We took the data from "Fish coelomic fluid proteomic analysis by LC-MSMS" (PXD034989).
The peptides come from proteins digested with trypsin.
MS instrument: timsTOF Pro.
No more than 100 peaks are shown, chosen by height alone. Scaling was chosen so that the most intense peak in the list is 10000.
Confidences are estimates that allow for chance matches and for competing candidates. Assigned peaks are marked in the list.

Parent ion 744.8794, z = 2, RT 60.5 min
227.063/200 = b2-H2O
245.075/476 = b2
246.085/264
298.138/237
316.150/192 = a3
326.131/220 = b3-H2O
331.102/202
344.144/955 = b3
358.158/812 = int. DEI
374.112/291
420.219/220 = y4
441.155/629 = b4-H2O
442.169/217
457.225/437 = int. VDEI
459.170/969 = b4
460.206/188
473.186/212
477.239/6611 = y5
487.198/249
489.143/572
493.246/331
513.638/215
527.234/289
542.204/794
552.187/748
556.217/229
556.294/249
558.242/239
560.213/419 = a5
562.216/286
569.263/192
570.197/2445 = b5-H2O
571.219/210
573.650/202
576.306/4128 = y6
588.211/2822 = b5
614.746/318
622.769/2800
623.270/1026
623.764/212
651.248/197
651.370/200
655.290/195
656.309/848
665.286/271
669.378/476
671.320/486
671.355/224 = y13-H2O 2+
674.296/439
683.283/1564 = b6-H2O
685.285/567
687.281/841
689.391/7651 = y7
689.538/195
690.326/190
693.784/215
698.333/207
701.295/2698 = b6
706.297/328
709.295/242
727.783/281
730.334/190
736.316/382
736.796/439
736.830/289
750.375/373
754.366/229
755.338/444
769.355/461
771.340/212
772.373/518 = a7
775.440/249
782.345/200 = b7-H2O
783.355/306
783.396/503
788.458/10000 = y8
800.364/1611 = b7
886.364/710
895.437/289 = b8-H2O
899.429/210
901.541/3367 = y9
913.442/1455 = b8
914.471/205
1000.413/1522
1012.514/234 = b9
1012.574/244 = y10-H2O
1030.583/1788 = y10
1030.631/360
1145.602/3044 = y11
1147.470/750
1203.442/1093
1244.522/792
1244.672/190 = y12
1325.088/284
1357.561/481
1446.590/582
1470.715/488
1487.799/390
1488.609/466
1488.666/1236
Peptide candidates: {"EDVDEIVLVGGSTR": "99%"}
Modifications: none
Chemical formula: C62H105N17O25
Monoisotopic mass: 1487.7468 Da
Intensity explained: 65%
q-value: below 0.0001
Protein match: Heat shock 70 kDa protein 13 (hspa13, A0A8C9Y8X6)
Position in protein: 368-381
Observed mass: 1487.744 Da
Stretches of unproven order: E1-D2, G11-R14